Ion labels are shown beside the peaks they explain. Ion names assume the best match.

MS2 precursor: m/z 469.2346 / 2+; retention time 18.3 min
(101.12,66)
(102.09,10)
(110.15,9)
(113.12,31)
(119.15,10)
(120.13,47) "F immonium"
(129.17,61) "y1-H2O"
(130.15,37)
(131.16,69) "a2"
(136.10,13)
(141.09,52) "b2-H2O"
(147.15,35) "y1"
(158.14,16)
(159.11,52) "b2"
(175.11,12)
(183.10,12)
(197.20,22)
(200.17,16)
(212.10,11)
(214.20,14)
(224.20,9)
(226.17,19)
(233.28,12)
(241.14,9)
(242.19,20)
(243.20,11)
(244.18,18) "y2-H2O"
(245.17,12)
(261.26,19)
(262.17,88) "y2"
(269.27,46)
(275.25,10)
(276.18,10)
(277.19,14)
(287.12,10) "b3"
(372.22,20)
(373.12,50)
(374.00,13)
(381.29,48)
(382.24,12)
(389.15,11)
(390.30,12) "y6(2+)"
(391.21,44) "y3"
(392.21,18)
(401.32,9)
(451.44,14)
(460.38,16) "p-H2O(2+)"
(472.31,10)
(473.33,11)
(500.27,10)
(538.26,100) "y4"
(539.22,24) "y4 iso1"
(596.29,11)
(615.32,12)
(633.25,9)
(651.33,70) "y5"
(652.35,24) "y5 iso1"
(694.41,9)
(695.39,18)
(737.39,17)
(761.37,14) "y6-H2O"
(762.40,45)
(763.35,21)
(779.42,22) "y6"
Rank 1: GTQLFEDK (confidence 99%)
Mods: none
Molecular formula: C41H64N10O15
Theoretical neutral mass: 936.4553 Da
Intensity explained: 48%
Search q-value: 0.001
Protein's organism: Mus musculus
Neutral mass: 936.455 Da
Order taken from the database: G1-T2

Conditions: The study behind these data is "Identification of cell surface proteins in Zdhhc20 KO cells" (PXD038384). organism=Mus musculus. Recorded for this sample: material: pancreatic cancer cells; genotype: wild type (parental); extract: cell surface biotinylation enrichment. Proteins were proteolysed with trypsin. Data were collected with HCD fragmentation on Orbitrap Fusion Lumos. Expect fragment mass errors of up to 0.5 m/z.